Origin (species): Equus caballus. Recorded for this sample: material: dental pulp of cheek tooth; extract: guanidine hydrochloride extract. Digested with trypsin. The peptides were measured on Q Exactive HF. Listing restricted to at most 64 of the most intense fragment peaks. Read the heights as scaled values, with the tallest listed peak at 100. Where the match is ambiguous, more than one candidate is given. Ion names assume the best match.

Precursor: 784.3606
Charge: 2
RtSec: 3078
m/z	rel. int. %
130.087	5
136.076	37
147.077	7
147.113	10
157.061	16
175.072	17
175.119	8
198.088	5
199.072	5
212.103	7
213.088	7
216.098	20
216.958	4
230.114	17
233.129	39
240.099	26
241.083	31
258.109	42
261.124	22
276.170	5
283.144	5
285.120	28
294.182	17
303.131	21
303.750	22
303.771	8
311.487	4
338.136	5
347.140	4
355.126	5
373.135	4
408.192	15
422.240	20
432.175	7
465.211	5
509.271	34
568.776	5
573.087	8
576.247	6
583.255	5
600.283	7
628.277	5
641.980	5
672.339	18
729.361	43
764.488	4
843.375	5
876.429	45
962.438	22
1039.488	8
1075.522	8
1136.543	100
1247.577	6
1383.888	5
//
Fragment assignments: 130.087 = y1-NH3, 136.076 = imm(Y), 147.077 = a2, 147.113 = y1, 157.061 = b2-H2O, 175.072 = b2, 198.088 = internal-SQ-H2O, 216.098 = internal-SQ, 230.114 = internal-QE-CO, 233.129 = internal-PY-CO, 240.099 = internal-QE-H2O, 258.109 = internal-QE, 261.124 = internal-PY, 276.170 = y2-H2O, 285.120 = b3-H2O, 294.182 = y2, 303.131 = b3, 408.192 = internal-PYF, 422.240 = y4, 432.175 = b4, 465.211 = internal-PYFG, 509.271 = y5, 568.776 = y10^2, 628.277 = internal-PYFGY, 672.339 = y6, 729.361 = y7, 876.429 = y8, 1039.488 = y9, 1136.543 = y10, 1247.577 = y11-H2O
Proposed peptides:
1. SSQEPYFGYSGAFK - 0.99
Mods: none; Precursor error: +4.8 ppm; Matched intensity: 77%; Cleavages seen: 11 of 13; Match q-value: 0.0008; Neutral mass: 1566.707 Da; Order not fixed by the main ion series: G11-A12